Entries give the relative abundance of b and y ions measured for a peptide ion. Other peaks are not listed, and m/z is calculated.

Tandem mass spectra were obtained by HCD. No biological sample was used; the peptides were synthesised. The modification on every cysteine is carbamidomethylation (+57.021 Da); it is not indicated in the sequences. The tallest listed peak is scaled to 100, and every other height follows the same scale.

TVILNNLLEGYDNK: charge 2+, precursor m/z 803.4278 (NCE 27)
201.123 100 (b2)
1292.648 66 (y11)
1179.564 63 (y10)
314.207 50 (b3)
838.394 46 (y7)
1065.521 46 (y9)
596.267 37 (y5)
725.310 33 (y6)
147.113 30 (y1)
261.156 30 (y2)
1405.732 24 (y12)
376.183 16 (y3)

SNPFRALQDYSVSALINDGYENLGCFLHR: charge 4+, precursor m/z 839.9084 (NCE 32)
789.382 100 (y6)
202.082 94 (b2)
797.857 74 (y13²⁺)
854.399 71 (y14²⁺)
989.976 70 (y17²⁺)
312.178 68 (y2)
175.119 67 (y1)
1029.511 58 (b9)
910.941 51 (y15²⁺)
1016.509 43 (y8)
631.309 39 (y16³⁺)
1145.552 38 (y9)
683.322 37 (y11²⁺)
946.460 34 (y16²⁺)
572.330 33 (y4)
425.262 33 (y3)
902.466 33 (y7)
640.307 29 (b11²⁺)
786.426 29 (b7)
1365.637 28 (y11)
1594.707 27 (y13)
914.484 27 (b8)
732.361 22 (y5)
1279.607 21 (b11)
733.357 19 (b13²⁺)
596.791 18 (b10²⁺)
1192.575 18 (b10)
740.836 17 (y12²⁺)
515.259 16 (b9²⁺)
1480.664 15 (y12)
1061.505 15 (b28³⁺)
1039.510 14 (y18²⁺)
602.305 14 (b5)
1083.026 14 (y19²⁺)
1308.615 14 (y10)
673.342 10 (b6)
1707.791 9 (y14)
1052.517 7 (y27³⁺)
1378.675 6 (b12)
1536.744 6 (b14)
660.320 5 (y17³⁺)
654.811 5 (y10²⁺)
457.746 4 (b8²⁺)
299.135 4 (b3)
508.758 4 (y8²⁺)

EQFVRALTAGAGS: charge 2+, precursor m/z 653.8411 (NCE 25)
537.291 100 (b10²⁺)
163.071 88 (y2)
844.468 70 (b7)
1016.552 67 (b9)
291.130 59 (y4)
258.108 55 (b2)
463.215 53 (y6)
945.515 52 (b8)
1049.574 51 (y11)
1073.574 51 (b10)
362.167 47 (y5)
1144.611 44 (b11)
572.809 38 (b11²⁺)
803.437 25 (y9)
234.108 24 (y3)
902.505 22 (y10)
601.320 21 (b12²⁺)
106.050 19 (y1)
473.261 18 (b8²⁺)
508.780 15 (b9²⁺)
405.177 14 (b3)
660.346 13 (b5)
731.383 11 (b6)
422.737 5 (b7²⁺)
504.245 5 (b4)
576.299 4 (y7)
1201.632 4 (b12)
647.336 4 (y8)
366.195 3 (b6²⁺)
589.320 2 (y12²⁺)

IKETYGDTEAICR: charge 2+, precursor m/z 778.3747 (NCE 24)
1314.563 100 (y11)
921.409 71 (y8)
721.833 68 (y12²⁺)
1185.521 56 (y10)
1084.473 46 (y9)
242.186 43 (b2)
371.229 27 (b3)
749.361 25 (y6)
635.340 22 (b5)
864.388 14 (y7)
335.150 12 (y2)
807.388 12 (b7)
472.277 10 (b4)
519.271 10 (y4)
448.234 7 (y3)
648.313 6 (y5)
1221.600 6 (b11)
175.119 6 (y1)
1037.479 6 (b9)
692.361 6 (b6)
657.785 6 (y11²⁺)
1108.516 4 (b10)
1381.630 2 (b12)

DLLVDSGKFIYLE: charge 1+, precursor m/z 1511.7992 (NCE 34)
342.202 100 (b3)
975.515 83 (b9)
229.118 54 (b2)
1088.599 39 (b10)
441.271 31 (b4)
556.298 15 (b5)
643.330 15 (b6)
828.446 14 (b8)
700.351 12 (b7)
1251.662 11 (b11)
956.509 8 (y8)
812.455 8 (y6)
869.477 6 (y7)
1071.536 5 (y9)
1364.746 5 (b12)
1170.604 2 (y10)
684.360 1 (y5)
1283.688 1 (y11)
148.060 1 (y1)

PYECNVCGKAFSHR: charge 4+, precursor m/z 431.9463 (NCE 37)
617.315 100 (y5)
175.119 78 (y1)
546.278 59 (y4)
399.210 39 (y3)
261.123 39 (b2)
390.166 34 (b3)
481.735 29 (y8²⁺)
802.432 21 (y7)
550.197 16 (b4)
312.178 15 (y2)
745.410 10 (y6)
401.720 8 (y7²⁺)
962.463 8 (y8)
664.240 6 (b5)
531.269 6 (y9²⁺)
373.209 5 (y6²⁺)
309.161 4 (y5²⁺)
763.308 3 (b6)
273.643 3 (y4²⁺)

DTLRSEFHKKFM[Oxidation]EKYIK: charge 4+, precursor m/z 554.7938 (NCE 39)
147.113 100 (y1)
702.342 56 (b6)
557.786 29 (b9²⁺)
849.410 29 (b7)
217.082 26 (b2)
260.197 24 (y2)
486.267 17 (b4)
986.469 16 (b8)
423.260 14 (y3)
695.367 14 (b11²⁺)
573.299 9 (b5)
577.636 7 (y13³⁺)
822.434 7 (y12²⁺)
827.433 7 (y6)
493.738 6 (b8²⁺)
621.833 6 (b10²⁺)
598.638 5 (b14³⁺)
1114.564 5 (b9)

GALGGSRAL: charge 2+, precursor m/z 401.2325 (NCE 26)
560.315 100 (y6)
503.294 21 (y5)
673.399 14 (y7)
337.203 13 (y7²⁺)
242.150 4 (b3)
129.066 4 (b2)
446.272 3 (y4)
299.171 1 (b4)
132.102 1 (y1)
670.363 1 (b8)
599.326 1 (b7)
359.240 1 (y3)
203.139 1 (y2)

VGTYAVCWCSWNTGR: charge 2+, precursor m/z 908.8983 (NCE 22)
1226.483 100 (y9)
1325.551 45 (y10)
880.373 38 (y7)
1066.452 37 (y8)
1396.589 28 (y11)
492.245 26 (b5)
720.342 22 (y6)
591.314 20 (b6)
447.231 17 (y4)
780.330 13 (y12²⁺)
751.344 12 (b7)
830.853 10 (y13²⁺)
232.140 9 (y2)
633.310 9 (y5)
333.188 7 (y3)
937.424 7 (b8)
421.208 6 (b4)
258.145 6 (b3)
1097.454 5 (b9)
859.364 4 (y14²⁺)
1370.566 4 (b11)
613.745 4 (y9²⁺)
663.279 4 (y10²⁺)
1484.609 3 (b12)
1585.656 3 (b13)
175.119 2 (y1)
698.798 1 (y11²⁺)
1559.652 1 (y12)

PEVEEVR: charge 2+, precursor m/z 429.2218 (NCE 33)
631.341 100 (y5)
760.384 92 (y6)
227.103 51 (b2)
175.119 40 (y1)
274.187 40 (y2)
532.273 35 (y4)
403.230 11 (y3)
326.171 8 (b3)

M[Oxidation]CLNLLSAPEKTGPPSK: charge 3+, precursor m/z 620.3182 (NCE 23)
776.441 100 (y15²⁺)
719.899 95 (y14²⁺)
470.759 63 (y9²⁺)
606.335 55 (y12²⁺)
549.793 49 (y11²⁺)
940.510 43 (y9)
308.073 41 (b2)
856.456 31 (y16²⁺)
648.284 28 (b5)
662.877 25 (y13²⁺)
506.277 23 (y10²⁺)
421.157 22 (b3)
1098.579 17 (y11)
586.320 9 (y6)
1011.547 8 (y10)
535.200 8 (b4)
761.368 7 (b6)
428.250 7 (y4)
485.272 6 (y5)
147.113 5 (y1)
919.438 5 (b8)
848.400 5 (b7)
843.457 5 (y8)
714.414 4 (y7)
331.198 3 (y3)
357.711 3 (y7²⁺)

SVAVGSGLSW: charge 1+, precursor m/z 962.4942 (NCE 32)
258.145 100 (b3)
292.129 62 (y2)
187.108 28 (b2)
414.235 16 (b5)
205.097 15 (y1)
357.213 15 (b4)
501.267 9 (b6)
558.288 9 (b7)
606.288 7 (y6)
705.357 7 (y7)
758.404 4 (b9)
671.372 4 (b8)
549.267 3 (y5)
462.235 3 (y4)
776.394 3 (y8)
405.213 2 (y3)